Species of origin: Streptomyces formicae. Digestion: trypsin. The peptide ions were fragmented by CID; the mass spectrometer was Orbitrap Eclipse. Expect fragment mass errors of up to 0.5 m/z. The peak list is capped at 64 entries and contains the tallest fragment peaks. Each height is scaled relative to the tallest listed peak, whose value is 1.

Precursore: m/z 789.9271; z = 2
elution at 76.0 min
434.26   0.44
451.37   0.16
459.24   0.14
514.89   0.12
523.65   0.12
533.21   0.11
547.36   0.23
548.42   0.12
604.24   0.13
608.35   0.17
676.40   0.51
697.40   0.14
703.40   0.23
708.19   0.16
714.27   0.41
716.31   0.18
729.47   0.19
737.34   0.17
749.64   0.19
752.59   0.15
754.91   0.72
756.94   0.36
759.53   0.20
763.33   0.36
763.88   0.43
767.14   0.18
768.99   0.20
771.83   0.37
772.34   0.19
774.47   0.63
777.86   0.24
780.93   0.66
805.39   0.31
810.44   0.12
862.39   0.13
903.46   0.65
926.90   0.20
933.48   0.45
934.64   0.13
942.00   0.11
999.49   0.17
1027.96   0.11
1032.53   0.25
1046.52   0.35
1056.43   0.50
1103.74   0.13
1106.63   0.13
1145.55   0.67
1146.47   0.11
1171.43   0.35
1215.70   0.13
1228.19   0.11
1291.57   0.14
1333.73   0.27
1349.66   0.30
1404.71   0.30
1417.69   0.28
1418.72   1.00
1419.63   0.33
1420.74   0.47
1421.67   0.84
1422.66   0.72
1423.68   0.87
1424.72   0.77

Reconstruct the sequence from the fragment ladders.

The precursor at m/z 789.9271, charge 2+, has a neutral mass of 1577.840 Da.

For the y series, read from the C-terminus and start from water plus a proton (19.018):
y? 533.21: +514.19 = a gap (residues unknown)
y? 774.47: +241.26 = a gap consistent with L/I + Q
y? 903.46: +128.99 = E
y? 1032.53: +129.07 = E
y? 1145.55: +113.02 = L/I
Last y -> MH+ (whole peptide): 433.30 = E with the terminal +304.21

b-ion series, N-terminus onward, starting at 1.007 (a proton):
b1 434.26: +433.25 = E with the terminal +304.21
b2 547.36: +113.10 = L/I
b3 676.40: +129.04 = E
b4 805.39: +128.99 = E
b5 862.39: +57.00 = G
b6 933.48: +71.09 = A
b7 1046.52: +113.04 = L/I
b? 1291.57: +245.05 = a gap consistent with M + N
b? 1404.71: +113.14 = L/I
Delta mass, final b ion to full peptide (MH+ minus water): 156.13 = R

What the steps support is (+304.21)-ELEEGAL[245.05]LR; they leave the rest open. I and L are not distinguished.

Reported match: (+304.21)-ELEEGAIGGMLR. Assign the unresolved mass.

245.05: GGM, 245.083 by calculation
Whole peptide: calculated 1577.841 Da, measured 1577.840.

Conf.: firm
Peaks accounted for: b1 434.26 | y4-NH3 459.24 | y5 533.21 | b2 547.36 | b3 676.40 | y8 774.47 | p-H2O++ 780.93 | b4 805.39 | b5 862.39 | y9 903.46 | b6 933.48 | b6 13C 934.64 | y10 1032.53 | b7 1046.52 | y11 1145.55 | y11 13C 1146.47 | b10 1291.57 | b11 1404.71